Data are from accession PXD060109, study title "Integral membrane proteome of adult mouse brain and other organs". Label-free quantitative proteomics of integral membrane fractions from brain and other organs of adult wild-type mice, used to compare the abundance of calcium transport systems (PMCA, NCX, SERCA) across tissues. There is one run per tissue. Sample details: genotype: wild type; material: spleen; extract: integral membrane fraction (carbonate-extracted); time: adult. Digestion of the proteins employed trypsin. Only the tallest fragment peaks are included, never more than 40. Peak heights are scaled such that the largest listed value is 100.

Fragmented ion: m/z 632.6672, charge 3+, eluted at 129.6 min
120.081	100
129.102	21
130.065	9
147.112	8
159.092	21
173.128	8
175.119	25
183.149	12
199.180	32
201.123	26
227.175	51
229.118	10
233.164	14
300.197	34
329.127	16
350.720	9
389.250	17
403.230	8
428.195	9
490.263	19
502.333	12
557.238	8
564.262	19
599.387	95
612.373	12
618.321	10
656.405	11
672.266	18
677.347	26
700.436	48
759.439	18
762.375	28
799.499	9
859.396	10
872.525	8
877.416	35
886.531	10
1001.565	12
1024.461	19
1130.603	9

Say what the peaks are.
175.119 y1 +R, 403.230 y3 +LD, 490.263 y4 +S, 618.321 y5 +Q, 762.375 y7 +GS, 1024.461 y9 +FD, 612.373 b6, 759.439 b7 +F, 872.525 b8 +L, 859.396 y8-18, 120.081 immonium F

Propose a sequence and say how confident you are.
GKVDLVFLFDGSQSLDR [very strong, 99%]
Probable co-eluting peptide: LLLPAC[+57.0215]VEDSVTPITLR, charge 3, m/z 633.02; its peaks: 227.175 b2, 389.250 y3, 502.333 y4, 599.387 y5, 700.436 y6, 799.499 y7, 886.531 y8, 1001.565 y9, 1130.603 y10